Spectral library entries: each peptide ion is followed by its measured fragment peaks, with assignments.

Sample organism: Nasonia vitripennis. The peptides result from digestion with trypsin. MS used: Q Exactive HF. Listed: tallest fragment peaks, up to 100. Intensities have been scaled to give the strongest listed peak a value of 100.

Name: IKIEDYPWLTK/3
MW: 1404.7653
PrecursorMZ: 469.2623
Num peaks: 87
101.071 6
102.055 9 E immonium
107.712 1
110.071 2
119.048 2
120.081 9
125.070 2
129.102 29 y1-H2O+
130.065 1
130.086 8 y1-NH3+
133.060 1
136.075 49 Y immonium
136.087 2
142.122 2
143.117 5
147.113 15 y1+
159.091 4 W immonium
169.133 2 b3-H2O++
175.118 5
187.143 100
189.086 6
201.121 1
202.081 5
215.138 19
216.041 1
217.081 7
230.150 2 y2-H2O+
231.111 11
242.184 6 b2+
243.133 2
244.164 2
247.144 1
248.160 15 y2+
249.122 6
251.101 2
256.143 6
259.107 4
260.194 7
266.665 9
272.174 1
284.138 17
288.202 2
315.166 11
320.164 2
322.690 17 y5++
343.199 2
355.269 2 b3+
358.160 7 int(IED)
359.195 2
361.243 12 y3+
367.707 2
397.221 7 int(PWL)
407.263 6
434.235 1
435.266 1
459.775 1
462.234 7
480.257 2
486.253 1 int(KIED)
508.264 2
514.246 2
515.303 1
517.263 1
520.347 2
530.303 2 y4-NH3+
532.322 25
547.322 18 y4+
599.336 13 b5+
602.350 2
604.301 1
609.316 8
631.308 2
634.383 4
643.349 2
644.373 30 y5+
646.839 1 y10++
649.315 5
661.362 6
677.308 2
704.394 1
721.421 54
731.413 1
762.397 6 b6+
808.440 2
834.503 2
835.496 1
1051.514 2 y8+
Probability: 99%

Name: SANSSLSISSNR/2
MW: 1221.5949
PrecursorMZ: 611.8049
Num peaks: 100
86.097 31 L/I immonium
87.056 30 N immonium
101.071 8
102.055 6
104.053 9
110.071 10
116.071 9
129.102 46
130.087 8
131.081 35 a2+
143.082 10
147.112 16
157.060 5
158.092 7 y1-NH3+
159.076 35 b2+
161.092 17
167.092 5
171.076 12
173.128 12
174.087 8
175.119 27 y1+
178.060 6
183.113 4
186.087 5
187.144 7
189.087 25
195.088 42
197.128 6
201.123 15
202.082 21
213.087 5
215.139 15
225.123 7
226.118 8
227.101 4
240.133 7
242.149 7
243.134 5
253.092 5
270.145 32
271.103 9
273.118 15 b3+
284.162 8
285.135 7
288.155 5
289.161 8 y2+
294.156 19
315.131 8
326.170 5
342.142 8 b4-H2O+
353.180 6
360.148 8 b4+
361.116 5
363.184 7
371.193 18
376.194 15 y3+
389.204 10
394.136 6
411.159 9
412.146 5
423.226 5 y8-H2O++
429.171 11 b5-H2O+
455.224 4
463.225 52 y4+
470.741 5
522.309 4
523.762 5 y10-H2O++
524.250 6
525.238 4
542.256 7 b6-H2O+
546.300 19
573.308 6
576.310 28 y5+
593.269 11
594.294 7
603.306 6
645.360 8
652.389 9
663.342 100 y6+
722.318 26
733.334 9
759.408 5
776.426 52 y7+
781.424 7
835.404 28
863.456 51 y8+
865.447 5
924.432 5
928.499 19
932.479 5 y9-H2O+
936.452 54
939.419 6
940.445 5
950.492 29 y9+
979.409 6
1027.566 7
1028.564 9
1035.517 16
1047.505 5 y10-NH3+
1064.536 12 y10+
Probability: 99%

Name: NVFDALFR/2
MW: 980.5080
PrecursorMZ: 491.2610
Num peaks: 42
70.066 2
72.081 17 V immonium
74.061 1
84.045 2
84.081 4
86.097 18 L/I immonium
87.056 3 a1+
88.040 10 D immonium
102.055 2
120.081 16 F immonium
127.087 6
129.102 6
136.076 2
141.102 10
147.113 2
157.133 1
169.097 15
173.128 3
175.119 9 y1+
186.123 100 a2+
201.123 2
214.118 19 b2+
219.149 2
257.128 1
263.102 2 int(FD)
302.456 1
305.160 3 y2-NH3+
322.186 4 y2+
334.139 3 int(FDA)
359.166 5
361.187 2 b3+
435.269 3 y3+
439.230 3
447.224 1 int(FDAL)
474.233 2
506.308 25 y4+
522.229 2
545.303 1
621.335 20 y5+
751.379 2 y6-NH3+
768.402 57 y6+
877.457 5
Probability: 99%

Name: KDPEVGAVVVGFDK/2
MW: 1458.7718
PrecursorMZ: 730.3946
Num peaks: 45
110.070 22
120.081 29 F immonium
129.102 100 y1-H2O+
130.085 6 y1-NH3+
131.944 5
136.075 43
147.111 25 y1+
157.132 8
173.126 6
175.117 26
183.110 5
187.143 6
188.206 5
199.105 19
201.121 19
209.089 7
211.105 5
223.107 5
226.118 34 b2-H2O+
227.101 39 b2-NH3+
240.134 6
244.126 38 b2+
244.160 14
262.137 10 y2+
303.176 48
326.167 10 int(PEV)
343.194 8
441.189 5
466.222 20 y4+
470.217 6 b4+
565.286 22 y5+
608.832 36 y12++
609.321 22
664.355 17 y6+
667.400 21
713.306 8
721.865 5 prec-NH3++
763.432 5 y7+
891.489 44 y9+
892.466 22
990.562 31 y10+
991.535 6
1216.646 53 y12+
1218.633 7
1331.661 9 y13+
Probability: 99%

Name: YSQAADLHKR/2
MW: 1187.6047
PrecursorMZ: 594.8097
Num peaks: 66
84.045 19 Q-NH3 immonium
84.081 10 K-NH3 immonium
86.097 4 L/I immonium
91.058 11
96.078 4
101.071 64 Q immonium
105.067 3
107.717 2
110.072 5 H immonium
129.102 21
136.076 99 Y immonium
147.113 10
149.045 3
167.056 4
172.107 3 int(QA-CO)
175.119 34 y1+
178.086 3
200.103 5 int(QA)
205.097 4
215.113 3
216.097 17 int(SQ)
223.108 37 a2+
233.093 4 b2-H2O+
239.094 9
251.102 20 b2+
266.163 4 int(HK)
285.010 12
286.010 13
287.010 4
287.136 11 int(SQA)
297.121 3
299.062 11
300.062 4
303.212 21 y2+
355.069 40
356.070 42
357.067 25
358.169 4 int(SQAA)
361.149 23 b3-H2O+
370.214 3 y6++
379.162 14 b3+
405.733 13 y7++
440.272 23 y3+
450.199 12 b4+
460.758 33 y8-H2O++
461.250 67 y8-NH3++
469.761 18 y8++
486.754 5
495.760 5
504.275 4 y9-H2O++
513.277 64 y9++
545.780 3
553.356 50 y4+
577.289 9
585.803 18 prec-H2O++
586.300 18 prec-NH3++
586.794 3
668.382 39 y5+
739.420 81 y6+
810.457 100 y7+
920.523 4
921.491 12 y8-NH3+
938.522 28 y8+
1014.501 4 b9+
1025.551 24 y9+
1026.540 4
Probability: 99%